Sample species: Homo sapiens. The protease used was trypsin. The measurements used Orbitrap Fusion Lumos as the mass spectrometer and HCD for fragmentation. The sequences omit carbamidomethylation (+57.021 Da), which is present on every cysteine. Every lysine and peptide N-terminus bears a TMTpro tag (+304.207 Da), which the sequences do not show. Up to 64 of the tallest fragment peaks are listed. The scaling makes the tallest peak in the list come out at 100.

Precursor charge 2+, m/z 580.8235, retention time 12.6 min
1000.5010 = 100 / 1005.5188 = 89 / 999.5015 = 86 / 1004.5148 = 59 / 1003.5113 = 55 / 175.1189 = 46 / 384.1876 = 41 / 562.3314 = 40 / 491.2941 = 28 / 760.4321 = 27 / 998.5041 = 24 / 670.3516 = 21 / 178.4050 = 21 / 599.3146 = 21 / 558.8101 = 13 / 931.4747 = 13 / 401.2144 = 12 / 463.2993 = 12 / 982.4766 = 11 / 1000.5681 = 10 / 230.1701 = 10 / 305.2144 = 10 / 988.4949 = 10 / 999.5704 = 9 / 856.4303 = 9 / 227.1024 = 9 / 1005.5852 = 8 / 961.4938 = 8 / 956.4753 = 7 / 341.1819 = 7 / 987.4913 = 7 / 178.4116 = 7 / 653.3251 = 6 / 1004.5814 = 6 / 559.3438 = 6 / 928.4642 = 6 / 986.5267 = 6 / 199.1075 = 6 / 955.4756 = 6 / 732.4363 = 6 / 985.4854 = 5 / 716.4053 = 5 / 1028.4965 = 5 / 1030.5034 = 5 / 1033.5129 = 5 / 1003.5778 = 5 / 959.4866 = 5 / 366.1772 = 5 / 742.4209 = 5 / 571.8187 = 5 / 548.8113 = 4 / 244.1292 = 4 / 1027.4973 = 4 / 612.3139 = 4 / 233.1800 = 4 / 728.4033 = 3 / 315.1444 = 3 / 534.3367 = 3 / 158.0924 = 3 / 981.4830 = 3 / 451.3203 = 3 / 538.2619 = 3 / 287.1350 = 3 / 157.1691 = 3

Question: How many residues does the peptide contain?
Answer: Its length is 7 residues.

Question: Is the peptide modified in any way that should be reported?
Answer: No, none.

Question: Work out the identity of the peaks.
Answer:
175.1189,y1 +R
401.2144,y3 +PE
599.3146,y5 +PT
670.3516,y6 +A
491.2941,b1 +W
562.3314,b2 +A
760.4321,b4 +PT
986.5267,b6 +PE
158.0924,y1-NH3
287.1350,y2-NH3
384.1876,y3-NH3
653.3251,y6-NH3
742.4209,b4-H2O
463.2993,a1
534.3367,a2
732.4363,a4
571.8187,prec-H2O(2+)
305.2144,cleaved tag

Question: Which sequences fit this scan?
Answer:
1) WAPTPER	strong

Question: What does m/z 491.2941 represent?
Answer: Identity of m/z 491.2941: b1 - the first residue (W), charge 1+.

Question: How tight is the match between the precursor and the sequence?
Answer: We calculate m/z 580.8228, so the error is +1.2 ppm.